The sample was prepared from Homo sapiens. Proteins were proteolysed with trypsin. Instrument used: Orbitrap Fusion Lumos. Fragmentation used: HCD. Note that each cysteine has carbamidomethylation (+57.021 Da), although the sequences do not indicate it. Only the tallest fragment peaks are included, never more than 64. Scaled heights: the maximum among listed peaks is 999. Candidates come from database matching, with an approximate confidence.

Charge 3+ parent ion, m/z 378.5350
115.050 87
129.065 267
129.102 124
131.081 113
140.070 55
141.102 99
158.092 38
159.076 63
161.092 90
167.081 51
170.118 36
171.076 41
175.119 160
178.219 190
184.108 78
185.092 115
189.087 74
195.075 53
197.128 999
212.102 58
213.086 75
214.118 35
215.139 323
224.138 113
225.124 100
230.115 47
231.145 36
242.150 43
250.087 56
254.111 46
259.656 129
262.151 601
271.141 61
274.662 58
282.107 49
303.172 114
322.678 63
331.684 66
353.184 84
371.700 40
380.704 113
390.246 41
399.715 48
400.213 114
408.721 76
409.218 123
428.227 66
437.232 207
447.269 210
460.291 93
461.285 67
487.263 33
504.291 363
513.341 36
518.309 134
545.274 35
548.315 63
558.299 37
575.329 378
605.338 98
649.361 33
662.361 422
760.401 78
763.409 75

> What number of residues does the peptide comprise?
9 residues in total.

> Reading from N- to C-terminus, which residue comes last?
That is arginine (R).

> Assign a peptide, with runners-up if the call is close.
EIQTSAK[GG]SR
Assignment confidence: 99%

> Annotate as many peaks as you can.
158.092: y1-NH3; 175.119: y1; 215.139: a2; 225.124: b2-H2O; 262.151: y2; 322.678: y5-H2O++; 331.684: y5++; 353.184: b3-H2O; 437.232: y7-H2O++; 487.263: y3-NH3; 504.291: y3; 558.299: y4-NH3; 575.329: y4; 662.361: y5; 763.409: y6

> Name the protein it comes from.
Cytoskeleton-associated protein 4 (CKAP4, Q07065), residues 295 to 303.